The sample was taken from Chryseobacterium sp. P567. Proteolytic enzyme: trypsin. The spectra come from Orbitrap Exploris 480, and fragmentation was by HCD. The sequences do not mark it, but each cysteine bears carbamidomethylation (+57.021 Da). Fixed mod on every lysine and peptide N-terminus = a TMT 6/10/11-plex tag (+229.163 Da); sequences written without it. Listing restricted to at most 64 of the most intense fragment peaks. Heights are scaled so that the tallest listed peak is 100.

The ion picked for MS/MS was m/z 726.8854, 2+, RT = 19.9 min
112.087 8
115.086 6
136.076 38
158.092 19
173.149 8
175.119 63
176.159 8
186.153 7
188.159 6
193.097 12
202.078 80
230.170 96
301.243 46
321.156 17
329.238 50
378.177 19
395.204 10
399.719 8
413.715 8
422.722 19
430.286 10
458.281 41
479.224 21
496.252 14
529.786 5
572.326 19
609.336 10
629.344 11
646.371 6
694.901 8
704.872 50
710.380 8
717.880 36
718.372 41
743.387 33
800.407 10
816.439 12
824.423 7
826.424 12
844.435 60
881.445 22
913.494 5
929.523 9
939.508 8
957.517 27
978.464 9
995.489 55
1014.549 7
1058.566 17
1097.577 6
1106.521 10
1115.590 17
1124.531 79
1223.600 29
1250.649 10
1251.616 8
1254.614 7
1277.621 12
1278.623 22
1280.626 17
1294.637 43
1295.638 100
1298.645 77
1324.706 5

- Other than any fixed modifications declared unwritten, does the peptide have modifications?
  Negative.

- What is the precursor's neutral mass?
  Result 1451.756 Da; calc: (m/z − 1.00728) × 2.

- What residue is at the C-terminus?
  Arginine, i.e. R.

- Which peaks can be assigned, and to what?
  175.119 -> y1, 395.204 -> y3, 496.252 -> y4, 609.336 -> y5, 710.380 -> y6, 824.423 -> y7, 881.445 -> y8, 995.489 -> y9, 1124.531 -> y10, 329.238 -> b1, 458.281 -> b2, 572.326 -> b3, 629.344 -> b4, 743.387 -> b5, 844.435 -> b6, 957.517 -> b7, 1058.566 -> b8, 1115.590 -> b9, 158.092 -> y1-NH3, 321.156 -> y2-NH3, 378.177 -> y3-NH3, 479.224 -> y4-NH3, 978.464 -> y9-NH3, 1106.521 -> y10-H2O, 826.424 -> b6-H2O, 939.508 -> b7-H2O, 1097.577 -> b9-H2O, 301.243 -> a1, 430.286 -> a2, 816.439 -> a6, 929.523 -> a7, 717.880 -> precursor-H2O++, 718.372 -> precursor-NH3++, 112.087 -> immonium R-NH3, 136.076 -> immonium Y, 230.170 -> tag ion

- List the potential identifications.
  VENGNTITGYR (very high, 99%)

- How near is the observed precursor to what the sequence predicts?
  Using the theoretical m/z of 726.8858, one obtains an error of -0.6 ppm.

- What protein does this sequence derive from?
  Glycoside hydrolase family 92 protein (EG352_17855, A0AAD0YYR7, Chryseobacterium indologenes), residues 203 to 213; number of other genes with the same peptide: 1.

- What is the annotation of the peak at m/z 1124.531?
  The ion y10 accounts for m/z 1124.531: the last 10 residues (ENGNTITGYR), charge 1+.